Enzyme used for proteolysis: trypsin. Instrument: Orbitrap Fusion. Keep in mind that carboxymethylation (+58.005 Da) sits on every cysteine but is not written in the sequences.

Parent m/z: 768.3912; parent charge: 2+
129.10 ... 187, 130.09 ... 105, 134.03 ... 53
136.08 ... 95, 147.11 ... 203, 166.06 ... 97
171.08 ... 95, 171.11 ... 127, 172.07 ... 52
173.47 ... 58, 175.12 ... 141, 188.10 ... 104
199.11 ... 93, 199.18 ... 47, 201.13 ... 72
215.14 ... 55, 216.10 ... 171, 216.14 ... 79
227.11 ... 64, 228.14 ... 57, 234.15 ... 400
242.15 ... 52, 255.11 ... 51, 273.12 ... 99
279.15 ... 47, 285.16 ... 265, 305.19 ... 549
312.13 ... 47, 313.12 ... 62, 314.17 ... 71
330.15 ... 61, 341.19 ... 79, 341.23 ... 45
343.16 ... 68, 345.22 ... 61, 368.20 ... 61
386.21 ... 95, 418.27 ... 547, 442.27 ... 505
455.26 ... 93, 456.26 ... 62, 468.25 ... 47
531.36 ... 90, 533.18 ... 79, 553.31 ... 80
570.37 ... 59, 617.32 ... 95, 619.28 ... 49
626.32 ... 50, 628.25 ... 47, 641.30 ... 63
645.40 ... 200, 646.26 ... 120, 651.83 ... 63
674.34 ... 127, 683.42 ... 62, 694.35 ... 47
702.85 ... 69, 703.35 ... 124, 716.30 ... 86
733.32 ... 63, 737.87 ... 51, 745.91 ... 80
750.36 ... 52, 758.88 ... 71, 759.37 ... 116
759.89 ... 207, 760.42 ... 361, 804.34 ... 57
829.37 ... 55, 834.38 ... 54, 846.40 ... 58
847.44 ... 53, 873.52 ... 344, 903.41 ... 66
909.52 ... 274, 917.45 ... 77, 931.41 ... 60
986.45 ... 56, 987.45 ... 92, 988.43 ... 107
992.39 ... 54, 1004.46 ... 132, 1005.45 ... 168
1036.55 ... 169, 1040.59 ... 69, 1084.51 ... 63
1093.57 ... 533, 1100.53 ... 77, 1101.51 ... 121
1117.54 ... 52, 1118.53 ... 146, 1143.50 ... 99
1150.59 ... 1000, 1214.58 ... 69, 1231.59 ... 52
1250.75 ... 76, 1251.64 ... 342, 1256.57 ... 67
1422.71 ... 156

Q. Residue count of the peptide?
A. Its length is 15 residues.

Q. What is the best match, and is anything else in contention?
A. IGNTGGM[Dioxidation]LDNILASK - 0.90

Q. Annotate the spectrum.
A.
129.10: y1-H2O
130.09: y1-NH3
147.11: y1
171.11: b2
172.07: internal-GN
188.10: internal-NT-CO
216.10: internal-NT
216.14: y2-H2O
228.14: internal-NI
234.15: y2
255.11: internal-GNT-H2O
273.12: internal-GNT
285.16: b3
305.19: y3
368.20: b4-H2O
386.21: b4
418.27: y4
531.36: y5
617.32: y12-H2O 2+
626.32: y12 2+
645.40: y6
646.26: b7-NH3
674.34: y13-H2O 2+
702.85: y14-H2O 2+
703.35: y14-NH3 2+
759.89: precursor-NH3 2+
760.42: y7
873.52: y8
1005.45: b10
1036.55: y9
1093.57: y10
1101.51: b11-NH3
1118.53: b11
1150.59: y11
1251.64: y12
1422.71: y14

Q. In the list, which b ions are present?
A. b2, b3, b4, b10 and b11.

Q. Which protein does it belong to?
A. ATP-citrate synthase (ACLY, A0A8D1NP22), residues 665 to 679 (other genes whose proteins hold it: 6).

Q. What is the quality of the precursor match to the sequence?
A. We calculate m/z 768.3903, so the error is +1.1 ppm.

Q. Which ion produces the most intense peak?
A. The m/z 1150.59 peak is y11, meaning the last 11 residues (GGMLDNILASK), charge 1+.